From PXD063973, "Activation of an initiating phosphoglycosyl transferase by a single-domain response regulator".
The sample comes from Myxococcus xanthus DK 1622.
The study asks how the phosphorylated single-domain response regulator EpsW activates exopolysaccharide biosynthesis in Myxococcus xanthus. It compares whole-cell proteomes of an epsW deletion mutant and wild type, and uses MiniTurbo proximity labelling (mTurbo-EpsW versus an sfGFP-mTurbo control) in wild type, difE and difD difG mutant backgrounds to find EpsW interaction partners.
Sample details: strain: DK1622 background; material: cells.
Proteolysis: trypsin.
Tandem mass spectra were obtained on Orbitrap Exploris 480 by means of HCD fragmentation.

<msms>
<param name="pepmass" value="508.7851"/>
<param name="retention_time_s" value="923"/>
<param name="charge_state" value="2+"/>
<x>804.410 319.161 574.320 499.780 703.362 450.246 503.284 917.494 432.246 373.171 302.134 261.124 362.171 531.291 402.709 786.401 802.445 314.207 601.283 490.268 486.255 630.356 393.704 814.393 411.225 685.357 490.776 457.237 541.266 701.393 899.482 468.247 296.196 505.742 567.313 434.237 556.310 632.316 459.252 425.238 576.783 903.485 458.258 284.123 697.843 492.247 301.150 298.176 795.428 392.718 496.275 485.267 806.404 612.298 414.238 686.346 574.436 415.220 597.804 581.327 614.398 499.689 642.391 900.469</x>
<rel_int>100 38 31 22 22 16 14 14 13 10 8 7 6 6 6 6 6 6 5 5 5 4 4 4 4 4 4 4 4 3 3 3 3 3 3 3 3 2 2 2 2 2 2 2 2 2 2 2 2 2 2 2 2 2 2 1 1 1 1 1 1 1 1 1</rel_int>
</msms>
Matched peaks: 319.161 is y3, 432.246 is y4, 503.284 is y5, 574.320 is y6, 703.362 is y7, 804.410 is y8, 402.709 is y8 2+, 917.494 is y9, 459.252 is y9 2+, 314.207 is b3, 301.150 is y3-H2O, 302.134 is y3-NH3, 414.238 is y4-H2O, 415.220 is y4-NH3, 486.255 is y5-NH3, 685.357 is y7-H2O, 786.401 is y8-H2O, 393.704 is y8-H2O 2+, 899.482 is y9-H2O, 900.469 is y9-NH3, 450.246 is y9-H2O 2+, 296.196 is b3-H2O, 425.238 is b4-H2O, 496.275 is b5-H2O, 567.313 is b6-H2O, 795.428 is b8-H2O, 499.780 is prec-H2O 2+, 373.171 is int(TEAA)
Likeliest peptide: VLTEAAIN[Deamidated]GK - probable
PTMs: deamidation on N8
Chemical formula: C44H77N11O16
Precursor mass error: +0.7 ppm
Intensity explained: 76%
Protein: DNA-directed RNA polymerase subunit beta' (rpoC, Q1D7U2)
Location: 1322-1331
Observed mass: 1015.556 Da
Order taken from the database: N8-K10